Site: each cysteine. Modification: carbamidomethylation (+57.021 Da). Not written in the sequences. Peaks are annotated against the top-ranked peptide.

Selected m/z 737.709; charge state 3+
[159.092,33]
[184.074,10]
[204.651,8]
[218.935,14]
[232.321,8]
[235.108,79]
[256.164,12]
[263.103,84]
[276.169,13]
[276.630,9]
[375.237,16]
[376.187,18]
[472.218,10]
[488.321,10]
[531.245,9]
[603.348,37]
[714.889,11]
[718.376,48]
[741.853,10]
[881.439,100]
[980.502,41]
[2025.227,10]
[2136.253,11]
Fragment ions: 276.169: y2, 375.237: y3, 488.321: y4, 603.348: y5, 718.376: y6, 881.439: y7, 980.502: y8, 263.103: b2, 376.187: b3, 235.108: a2, 472.218: internal WGLD, 159.092: Imm-W
Call: DFIWGLDAAELVYDDIVTR - very high
Share of listed intensity explained: 81%; Bond coverage: 9 of 18; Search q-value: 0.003; Termini: one end was not made by the enzyme; Order not fixed by the main ion series: D1-F2, W4-L11, T18-R19

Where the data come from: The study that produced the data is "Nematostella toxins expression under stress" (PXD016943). The sample is from Nematostella vectensis. Sample conditions: material: whole polyps (3 females pooled); strain: North Carolina population; treatment: control (20 °C, normal conditions). The sample was digested using trypsin. Which instrument and fragmentation? Q Exactive and HCD.